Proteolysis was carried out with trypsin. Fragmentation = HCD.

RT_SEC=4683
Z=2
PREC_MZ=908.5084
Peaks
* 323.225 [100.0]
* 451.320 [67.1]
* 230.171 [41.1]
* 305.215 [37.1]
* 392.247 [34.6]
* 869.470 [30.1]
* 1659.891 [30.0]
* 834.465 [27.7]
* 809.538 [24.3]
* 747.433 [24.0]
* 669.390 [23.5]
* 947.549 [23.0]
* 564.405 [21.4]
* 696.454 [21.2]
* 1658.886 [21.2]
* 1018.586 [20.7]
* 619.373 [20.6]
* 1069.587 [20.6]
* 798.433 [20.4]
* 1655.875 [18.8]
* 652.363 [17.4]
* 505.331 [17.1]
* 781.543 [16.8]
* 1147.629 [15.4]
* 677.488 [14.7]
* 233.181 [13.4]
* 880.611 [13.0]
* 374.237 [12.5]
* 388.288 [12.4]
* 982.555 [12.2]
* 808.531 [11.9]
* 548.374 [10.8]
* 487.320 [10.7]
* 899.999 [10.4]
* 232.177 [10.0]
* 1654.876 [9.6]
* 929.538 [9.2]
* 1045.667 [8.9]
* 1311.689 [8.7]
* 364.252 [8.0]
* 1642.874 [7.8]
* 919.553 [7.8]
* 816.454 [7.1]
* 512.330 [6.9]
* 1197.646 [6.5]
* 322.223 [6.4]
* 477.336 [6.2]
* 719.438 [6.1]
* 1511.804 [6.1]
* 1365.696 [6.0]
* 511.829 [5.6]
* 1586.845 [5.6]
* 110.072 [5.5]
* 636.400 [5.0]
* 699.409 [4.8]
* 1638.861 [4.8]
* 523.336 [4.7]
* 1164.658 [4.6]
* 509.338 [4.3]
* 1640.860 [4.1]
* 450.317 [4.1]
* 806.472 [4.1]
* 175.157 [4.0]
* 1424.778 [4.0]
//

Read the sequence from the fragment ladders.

At charge 2+, a precursor m/z of 908.5084 gives a neutral mass of 1815.002 Da.

y ions: C-terminus first, starting mass water plus a proton (19.018):
y1 451.320: +432.302 = K(+304.21)
y ion 669.390: +218.070 = a gap that may be A + M(+15.99), or M + S (this step gives no order)
y ion 798.433: +129.043 = E
y ion 869.470: +71.037 = A
y ion 982.555: +113.085 = L/I
y ion 1069.587: +87.032 = S
y ion 1197.646: +128.059 = Q
y ion 1311.689: +114.043 = N
y ion 1424.778: +113.089 = L/I
MH+ exceeds the last y ion by 391.23, corresponding to S with the terminal +304.21

The b ladder begins at 1.007 (a proton) and is read from the N-terminus:
b1 392.247: +391.240 = S with the terminal +304.21
b2 505.331: +113.084 = L/I
b3 619.373: +114.042 = N
b4 747.433: +128.060 = Q
b5 834.465: +87.032 = S
b6 947.549: +113.084 = L/I
b7 1018.586: +71.037 = A
b8 1147.629: +129.043 = E
b ion 1365.696: +218.067 = a gap that may be A + M(+15.99), or M + S (this step gives no order)
Spacing between the final b ion and MH+ minus water: 432.30 = K(+304.21)

Putting the steps together: [+304.2071]-SLNQSLAE[gap 218.067]K[+304.2071]. This is not a full sequence. Read L as L or I.

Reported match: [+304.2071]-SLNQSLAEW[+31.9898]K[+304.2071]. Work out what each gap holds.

W[+31.9898] weighs 218.069, for the gap of 218.067.
Peptide mass: 1815.002 Da (calculated).

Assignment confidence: 0.90
Peak labels: [(451.320, "y1+"), (305.215, "tag ion"), (392.247, "b1+"), (869.470, "y4+"), (834.465, "b5+"), (747.433, "b4+"), (669.390, "y2+"), (947.549, "b6+"), (1018.586, "b7+"), (619.373, "b3+"), (1069.587, "y6+"), (798.433, "y3+"), (652.363, "y2-NH3+"), (505.331, "b2+"), (1147.629, "b8+"), (982.555, "y5+"), (487.320, "b2-H2O+"), (899.999, "prec-NH3++"), (929.538, "b6-H2O+"), (1311.689, "y8+"), (364.252, "a1+"), (919.553, "a6+"), (816.454, "b5-H2O+"), (1197.646, "y7+"), (477.336, "a2+"), (719.438, "a4+"), (1365.696, "b9+"), (806.472, "a5+"), (1424.778, "y9+")]